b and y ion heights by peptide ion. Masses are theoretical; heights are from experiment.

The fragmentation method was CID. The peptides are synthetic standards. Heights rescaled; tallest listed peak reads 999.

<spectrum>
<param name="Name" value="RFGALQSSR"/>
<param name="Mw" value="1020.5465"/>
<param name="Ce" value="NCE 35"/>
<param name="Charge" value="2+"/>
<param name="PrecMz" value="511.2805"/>
<x>175.119 262.151 349.183 361.198 432.235 433.230 477.242 545.319 661.363 673.378 718.384 760.410 847.442 865.453</x>
<rel>476 95 95 95 143 48 95 285 95 523 476 238 666 999</rel>
<ion>"y1" "y2" "y3" "b3" "b4" "y8++" "y4" "b5" "y6" "b6" "y7" "b7" "b8" "y8"</ion>
</spectrum>

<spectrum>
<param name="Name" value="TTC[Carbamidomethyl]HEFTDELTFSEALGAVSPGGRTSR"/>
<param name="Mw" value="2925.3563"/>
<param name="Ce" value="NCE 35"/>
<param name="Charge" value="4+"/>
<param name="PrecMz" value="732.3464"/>
<x>315.121 365.701 386.551 409.217 410.230 439.179 453.244 458.752 482.255 494.270 496.693 500.192 522.781 531.278 561.214 564.960 576.321 579.323 602.655 614.841 617.756 629.235 633.343 645.669 668.280 679.363 684.012 717.694 722.879 741.814 766.717 776.303 785.330 796.413 809.731 817.427 846.937 849.851 855.417 877.351 885.370 889.078 903.479 908.761 916.496 918.089 941.912 942.443 968.000 970.423 987.533 992.378 1005.941 1025.514 1044.554 1055.475 1076.037 1098.991 1121.420 1204.539 1234.505 1335.552</x>
<rel>10 100 10 170 20 20 10 150 30 350 90 30 999 60 150 70 30 470 60 250 330 40 60 80 490 420 130 160 959 40 60 160 150 779 60 50 769 180 40 250 320 80 220 50 60 40 210 400 60 160 40 120 60 210 20 60 10 30 80 20 50 20</rel>
<ion>"b5++" "y7++" "y12+++" "y8++" "y13+++" "b7++" "y14+++" "y9++" "y15+++" "y10++" "b8++" "b4" "y11++" "y16+++" "b9++" "y17+++" "y5" "y12++" "y18+++" "y13++" "b10++" "b5" "y6" "y19+++" "b11++" "y14++" "y20+++" "y21+++" "y15++" "b12++" "y22+++" "b6" "b13++" "y16++" "y23+++" "y8" "y17++" "b14++" "y24+++" "b7" "b15++" "b25+++" "y18++" "y25+++" "y9" "b26+++" "b16++" "y26+++" "y19++" "b17++" "y10" "b8" "b18++" "y20++" "y11" "b19++" "y21++" "b20++" "b9" "b23++" "b10" "b11"</ion>
</spectrum>

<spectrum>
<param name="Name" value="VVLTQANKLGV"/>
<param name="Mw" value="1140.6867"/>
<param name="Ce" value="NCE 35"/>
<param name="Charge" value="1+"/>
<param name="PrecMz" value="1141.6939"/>
<x>413.276 530.330 541.334 601.367 612.372 726.414 830.473 854.509 943.557 967.594 1024.615 1042.625</x>
<rel>20 60 30 40 60 70 70 150 120 999 260 30</rel>
<ion>"b4" "y5" "b5" "y6" "b6" "b7" "y8" "b8" "y9" "b9" "b10" "y10"</ion>
</spectrum>

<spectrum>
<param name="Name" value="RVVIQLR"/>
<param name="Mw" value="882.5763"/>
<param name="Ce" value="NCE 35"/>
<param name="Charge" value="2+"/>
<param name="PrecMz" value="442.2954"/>
<x>175.119 234.668 256.177 265.176 288.203 298.698 314.711 355.245 364.245 416.262 468.329 529.346 596.388 628.414 709.472 727.482</x>
<rel>819 60 70 30 190 90 110 380 190 160 490 230 919 749 999 999</rel>
<ion>"y1" "b4++" "b2" "y4++" "y2" "b5++" "y5++" "b3" "y6++" "y3" "b4" "y4" "b5" "y5" "b6" "y6"</ion>
</spectrum>

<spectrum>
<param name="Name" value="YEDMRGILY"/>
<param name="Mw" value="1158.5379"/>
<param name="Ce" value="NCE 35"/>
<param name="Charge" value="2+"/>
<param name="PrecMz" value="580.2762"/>
<x>182.081 293.113 295.165 311.190 408.140 433.197 434.223 465.271 489.739 498.745 539.181 621.372 695.282 752.303 865.387 867.439 978.471 996.482</x>
<rel>340 290 430 30 90 70 20 20 749 40 20 120 100 80 859 519 999 40</rel>
<ion>"y1" "b2" "y2" "y5++" "b3" "b7++" "y7++" "y4" "b8++" "y8++" "b4" "y5" "b5" "b6" "b7" "y7" "b8" "y8"</ion>
</spectrum>

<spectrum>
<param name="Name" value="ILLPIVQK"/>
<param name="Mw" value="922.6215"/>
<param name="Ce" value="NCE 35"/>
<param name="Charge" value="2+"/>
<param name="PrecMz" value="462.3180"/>
<x>227.175 340.259 349.234 374.240 405.776 584.377 697.461 777.523 810.545</x>
<rel>569 280 160 10 10 829 999 20 40</rel>
<ion>"b2" "b3" "y6++" "y3" "y7++" "y5" "y6" "b7" "y7"</ion>
</spectrum>

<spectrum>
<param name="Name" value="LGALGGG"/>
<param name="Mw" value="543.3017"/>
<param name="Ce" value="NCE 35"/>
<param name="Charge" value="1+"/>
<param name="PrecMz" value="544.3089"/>
<x>171.113 190.082 242.150 303.166 355.234 374.203 412.255 431.225 469.277</x>
<rel>110 50 639 380 829 180 999 90 709</rel>
<ion>"b2" "y3" "b3" "y4" "b4" "y5" "b5" "y6" "b6"</ion>
</spectrum>